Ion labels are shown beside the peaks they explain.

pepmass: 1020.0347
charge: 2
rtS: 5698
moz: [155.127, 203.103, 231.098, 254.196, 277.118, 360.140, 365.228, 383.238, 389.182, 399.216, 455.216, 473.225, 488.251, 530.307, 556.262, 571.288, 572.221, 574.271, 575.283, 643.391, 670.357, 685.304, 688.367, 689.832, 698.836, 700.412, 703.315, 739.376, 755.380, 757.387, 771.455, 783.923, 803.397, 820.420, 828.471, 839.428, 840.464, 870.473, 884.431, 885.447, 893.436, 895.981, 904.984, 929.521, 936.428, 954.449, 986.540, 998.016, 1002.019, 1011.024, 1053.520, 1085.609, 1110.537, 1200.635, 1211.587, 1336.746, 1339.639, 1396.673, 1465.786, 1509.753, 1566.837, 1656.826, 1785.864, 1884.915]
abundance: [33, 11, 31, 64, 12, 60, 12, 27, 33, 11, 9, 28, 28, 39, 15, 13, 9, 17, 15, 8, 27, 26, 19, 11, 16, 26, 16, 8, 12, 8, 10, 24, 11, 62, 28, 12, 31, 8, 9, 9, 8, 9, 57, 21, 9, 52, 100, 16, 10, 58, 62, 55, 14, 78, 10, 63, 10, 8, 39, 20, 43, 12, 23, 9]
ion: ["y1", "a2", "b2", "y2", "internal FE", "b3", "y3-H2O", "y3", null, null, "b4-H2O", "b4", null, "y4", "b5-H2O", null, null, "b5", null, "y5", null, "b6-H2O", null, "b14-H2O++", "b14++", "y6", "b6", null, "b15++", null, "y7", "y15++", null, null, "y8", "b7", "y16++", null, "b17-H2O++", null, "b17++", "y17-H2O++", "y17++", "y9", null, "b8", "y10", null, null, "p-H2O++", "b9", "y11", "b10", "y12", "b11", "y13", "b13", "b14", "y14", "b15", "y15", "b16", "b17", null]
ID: TEELTEK[Label:13C(6)15N(2)]DVGTGAGLFEVK[Label:13C(6)15N(2)] (prob. 0.99)
Modified residues: a heavy SILAC label on K7 and a heavy SILAC label on K19; Elemental formula: C76[13C]12H143N17[15N]4O33; Theoretical neutral mass: 2038.0441 Da; Explained intensity: 81%; Bond coverage: 17 of 18

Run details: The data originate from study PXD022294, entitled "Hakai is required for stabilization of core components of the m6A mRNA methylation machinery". This sample is of Drosophila melanogaster origin. The sample: strain: S2R+; material: cells; silac mix: Hakai knockdown (heavy) vs lacZ control knockdown (light), forward. The proteins were cleaved with trypsin. Instrument: Q Exactive Plus; fragmentation: HCD.